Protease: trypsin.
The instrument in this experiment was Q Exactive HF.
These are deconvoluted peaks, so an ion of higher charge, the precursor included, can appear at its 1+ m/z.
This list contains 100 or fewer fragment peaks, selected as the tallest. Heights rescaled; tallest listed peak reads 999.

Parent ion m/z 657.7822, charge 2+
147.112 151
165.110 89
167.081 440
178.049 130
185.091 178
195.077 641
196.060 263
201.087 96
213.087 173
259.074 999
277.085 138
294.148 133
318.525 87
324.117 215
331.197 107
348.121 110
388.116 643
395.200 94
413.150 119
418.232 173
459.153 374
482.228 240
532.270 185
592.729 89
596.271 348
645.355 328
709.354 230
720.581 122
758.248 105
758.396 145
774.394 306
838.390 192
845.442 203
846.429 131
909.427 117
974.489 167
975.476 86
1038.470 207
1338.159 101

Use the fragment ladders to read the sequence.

The precursor's neutral mass is 1313.550 Da, given m/z 657.7822 and charge 2+.

y series, read from the C-terminus, beginning at water plus a proton (19.018):
y1 147.112: +128.094 = K
y2 294.148: +147.036 = M(+15.99)
y3 395.200: +101.052 = T
y4 482.228: +87.028 = S
y5 596.271: +114.043 = N
y6 709.354: +113.083 = L/I
y7 838.390: +129.036 = E
y8 909.427: +71.037 = A
y9 1038.470: +129.043 = E
Subtract the last y ion from the whole peptide (MH+): 276.09 = a gap that fits E + M(+15.99) (order open)

That gives {276.09}EAELNSTM(+15.99)K; these steps do not settle the rest. Each L may be isoleucine.

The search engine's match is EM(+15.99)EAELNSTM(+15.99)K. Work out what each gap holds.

276.09 = EM(+15.99) (calculated 276.078)
Whole peptide: calculated 1313.548 Da, measured 1313.550.

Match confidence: 0.99
Identified fragments:
  147.112 y1+
  294.148 y2+
  395.200 y3+
  482.228 y4+
  596.271 y5+
  709.354 y6+
  838.390 y7+
  909.427 y8+
  1038.470 y9+
  277.085 b2+
  331.197 y3-CH4SO+
  418.232 y4-CH4SO+
  532.270 y5-CH4SO+
  645.355 y6-CH4SO+
  774.394 y7-CH4SO+
  213.087 b2-CH4SO+
  259.074 b2-H2O+
  388.116 b3-H2O+
  459.153 b4-H2O+
  201.087 internal EA
  348.121 internal M(+15.99)EA